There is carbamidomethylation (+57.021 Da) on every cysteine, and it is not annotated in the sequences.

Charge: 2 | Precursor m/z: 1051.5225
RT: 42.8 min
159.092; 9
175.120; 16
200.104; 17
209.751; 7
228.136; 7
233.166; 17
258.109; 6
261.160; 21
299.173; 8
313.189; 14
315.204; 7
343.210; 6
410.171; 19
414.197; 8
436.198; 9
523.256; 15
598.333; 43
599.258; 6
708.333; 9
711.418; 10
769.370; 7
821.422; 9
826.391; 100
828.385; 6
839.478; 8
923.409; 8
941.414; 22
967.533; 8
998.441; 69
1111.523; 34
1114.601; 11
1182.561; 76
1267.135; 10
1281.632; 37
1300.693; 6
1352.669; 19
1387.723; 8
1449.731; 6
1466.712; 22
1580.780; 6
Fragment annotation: y1 +R 175.12, y3 +TC 436.20, y4 +Y 599.26, y6 +GL 769.37, y7 +G 826.39, y8 +N[+0.9840] 941.41, y9 +G 998.44, y10 +L 1111.52, y11 +A 1182.56, y12 +V 1281.63, y13 +A 1352.67, y14 +N 1466.71, b2 +IF 261.16, b4 +FD 523.26, b7 +LNA 821.42, y8-H2O 923.41, a2 233.17, LN internal 228.14, LNA internal 299.17, FFD internal 410.17, DLNA internal 414.20
First choice: IFFDLNAVALGN[+0.9840]GGLYTCR, 0.99
Formula: C95H144N24O28S
Precursor error: +0.1 ppm
Share of listed intensity explained: 73%
Backbone bonds with an ion: 14 of 18

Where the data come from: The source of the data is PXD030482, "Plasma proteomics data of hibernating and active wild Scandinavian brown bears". The sample was obtained from Ursus arctos arctos. The sample: material: blood plasma (EDTA); extract: 50K MWCO filter permeate. Protease used: trypsin. Note that the data were acquired on Q Exactive HF with HCD fragmentation.